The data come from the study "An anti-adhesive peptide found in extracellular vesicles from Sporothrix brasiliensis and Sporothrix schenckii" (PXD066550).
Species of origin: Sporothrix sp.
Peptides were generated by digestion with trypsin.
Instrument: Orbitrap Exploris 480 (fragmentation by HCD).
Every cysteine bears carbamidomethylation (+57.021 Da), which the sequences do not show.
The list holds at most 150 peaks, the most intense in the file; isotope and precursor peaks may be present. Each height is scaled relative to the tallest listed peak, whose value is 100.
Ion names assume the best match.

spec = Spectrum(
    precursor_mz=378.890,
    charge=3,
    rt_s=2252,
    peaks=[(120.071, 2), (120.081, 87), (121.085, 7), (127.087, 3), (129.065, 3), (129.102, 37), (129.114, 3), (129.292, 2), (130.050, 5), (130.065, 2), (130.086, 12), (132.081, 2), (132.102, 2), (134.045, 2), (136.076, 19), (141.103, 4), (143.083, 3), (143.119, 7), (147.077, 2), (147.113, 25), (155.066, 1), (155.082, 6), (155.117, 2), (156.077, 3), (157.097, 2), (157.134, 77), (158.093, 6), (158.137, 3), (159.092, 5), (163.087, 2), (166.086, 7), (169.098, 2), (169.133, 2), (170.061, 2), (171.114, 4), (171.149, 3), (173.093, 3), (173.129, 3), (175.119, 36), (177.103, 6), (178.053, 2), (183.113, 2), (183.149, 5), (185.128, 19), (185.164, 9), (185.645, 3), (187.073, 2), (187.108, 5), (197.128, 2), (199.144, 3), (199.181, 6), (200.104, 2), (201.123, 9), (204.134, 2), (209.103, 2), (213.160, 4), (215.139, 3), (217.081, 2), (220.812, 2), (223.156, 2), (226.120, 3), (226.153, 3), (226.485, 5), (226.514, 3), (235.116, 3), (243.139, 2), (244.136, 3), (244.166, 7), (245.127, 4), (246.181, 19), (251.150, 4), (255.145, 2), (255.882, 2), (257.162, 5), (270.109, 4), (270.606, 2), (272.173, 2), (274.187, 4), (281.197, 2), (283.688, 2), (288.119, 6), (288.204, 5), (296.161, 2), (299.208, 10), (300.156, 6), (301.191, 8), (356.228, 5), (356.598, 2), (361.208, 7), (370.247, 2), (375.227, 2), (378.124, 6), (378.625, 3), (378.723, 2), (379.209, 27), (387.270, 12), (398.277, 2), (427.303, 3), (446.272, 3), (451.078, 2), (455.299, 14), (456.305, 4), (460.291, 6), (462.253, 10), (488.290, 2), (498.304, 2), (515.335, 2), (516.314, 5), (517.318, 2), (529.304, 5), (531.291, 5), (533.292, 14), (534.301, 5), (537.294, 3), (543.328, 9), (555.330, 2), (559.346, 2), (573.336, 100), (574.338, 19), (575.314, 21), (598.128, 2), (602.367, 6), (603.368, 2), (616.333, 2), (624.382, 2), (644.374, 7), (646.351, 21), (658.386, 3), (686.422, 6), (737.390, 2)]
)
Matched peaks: 120.081 = immonium F; 121.085 = immonium F isotope; 129.102 = y1-H2O; 130.086 = y1-NH3; 141.103 = b3-H2O^2+; 147.113 = y1; 183.113 = b2-NH3; 246.181 = y2; 270.109 = ATD-H2O internal; 281.197 = b3-H2O; 288.119 = ATD internal; 299.208 = b3; 361.208 = y3; 398.277 = b4; 427.303 = a5; 455.299 = b5; 456.305 = b5 isotope; 462.253 = y4; 533.292 = y5; 602.367 = b6; 603.368 = b6 isotope; 737.390 = y7
Possible identities:
  KAVVGFATDVK	99%
Mods: none | Molecular formula: C52H87N13O15 | Calculated mass: 1133.6445 Da | Explained intensity: 29% | Bonds covered: 8 of 10 | Measured neutral mass: 1133.648 Da | Order not shown by the fragments: K1-V3